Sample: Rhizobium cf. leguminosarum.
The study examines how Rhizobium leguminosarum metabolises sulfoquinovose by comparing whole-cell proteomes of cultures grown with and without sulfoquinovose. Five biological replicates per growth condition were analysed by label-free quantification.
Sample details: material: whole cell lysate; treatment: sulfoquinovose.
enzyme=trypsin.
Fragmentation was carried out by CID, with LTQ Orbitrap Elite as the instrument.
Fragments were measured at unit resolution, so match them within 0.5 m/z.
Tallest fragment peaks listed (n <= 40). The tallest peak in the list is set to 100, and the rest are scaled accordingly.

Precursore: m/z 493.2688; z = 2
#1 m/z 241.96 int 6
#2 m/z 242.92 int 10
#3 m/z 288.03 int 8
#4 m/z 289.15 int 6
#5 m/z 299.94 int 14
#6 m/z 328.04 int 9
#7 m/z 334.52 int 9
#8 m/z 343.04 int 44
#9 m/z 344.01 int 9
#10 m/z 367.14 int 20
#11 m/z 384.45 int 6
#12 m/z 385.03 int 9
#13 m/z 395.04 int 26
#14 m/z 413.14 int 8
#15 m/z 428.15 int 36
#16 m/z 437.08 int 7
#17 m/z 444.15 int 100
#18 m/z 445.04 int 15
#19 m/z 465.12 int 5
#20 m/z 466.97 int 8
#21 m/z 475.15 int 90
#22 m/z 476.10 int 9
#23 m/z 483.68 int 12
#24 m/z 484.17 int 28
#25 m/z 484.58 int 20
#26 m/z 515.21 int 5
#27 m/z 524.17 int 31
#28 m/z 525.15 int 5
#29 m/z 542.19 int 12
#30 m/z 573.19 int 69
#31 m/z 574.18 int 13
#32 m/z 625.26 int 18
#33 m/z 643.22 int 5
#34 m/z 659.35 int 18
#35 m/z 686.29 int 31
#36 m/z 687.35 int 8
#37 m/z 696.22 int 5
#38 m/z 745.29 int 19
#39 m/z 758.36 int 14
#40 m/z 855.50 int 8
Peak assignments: 343.04: y3 +PAR; 444.15: y4 +T; 573.19: y5 +E; 686.29: y6 +L; 299.94: b3 +EGL; 413.14: b4 +L; 542.19: b5 +E; 643.22: b6 +T; 395.04: b4-H2O; 524.17: b5-H2O; 625.26: b6-H2O; 484.17: p-H2O(2+); 445.04: y4 M+1; 525.15: b5-H2O M+1; 574.18: y5 M+1; 687.35: y6 M+1
Shortlist:
1. EGLLETPAR [50%]
2. EGLIETPAR [50%]
These differ only by I and L, which have the same mass.